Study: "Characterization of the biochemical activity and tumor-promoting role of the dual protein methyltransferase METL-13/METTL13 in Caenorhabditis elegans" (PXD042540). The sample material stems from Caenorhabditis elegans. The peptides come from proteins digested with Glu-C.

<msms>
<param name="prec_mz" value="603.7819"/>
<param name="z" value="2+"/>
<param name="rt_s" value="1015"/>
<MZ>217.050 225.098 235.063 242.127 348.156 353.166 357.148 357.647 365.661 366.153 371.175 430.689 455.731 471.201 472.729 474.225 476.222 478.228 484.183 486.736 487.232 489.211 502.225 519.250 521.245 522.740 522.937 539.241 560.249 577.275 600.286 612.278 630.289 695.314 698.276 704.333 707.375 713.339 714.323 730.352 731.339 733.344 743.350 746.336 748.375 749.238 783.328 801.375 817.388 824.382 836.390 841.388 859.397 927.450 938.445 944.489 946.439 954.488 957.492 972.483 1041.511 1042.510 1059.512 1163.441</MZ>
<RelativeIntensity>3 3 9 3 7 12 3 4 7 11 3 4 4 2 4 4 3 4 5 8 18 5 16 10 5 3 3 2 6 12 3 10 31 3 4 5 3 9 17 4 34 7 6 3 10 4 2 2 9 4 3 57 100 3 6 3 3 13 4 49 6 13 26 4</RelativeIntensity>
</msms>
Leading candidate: [Acetyl]-LSQMQTQISE - 0.90
Monoisotopic mass: 1205.5598 Da | Precursor error: -8.7 ppm | Intensity explained: 60% | Bonds covered: 7 of 9 | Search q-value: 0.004 | From protein: Keratin, type II cytoskeletal 1 (KRT1, P04264) | Position in protein: 323-332 | Neutral mass: 1205.549 Da | Order taken from the database: L1-Q3
Identified fragments:
  859.397 b7
  841.388 b7-H2O
  972.483 b8
  731.339 b6
  630.289 b5
  1059.512 b9
  714.323 b6-NH3
  502.225 b4
  577.275 y5
  612.278 b5-H2O
  713.339 b6-H2O
  1041.511 b9-H2O
  560.249 y5-NH3
  489.211 internal QMQT
  946.439 y8-H2O
  836.390 y7
  944.489 a8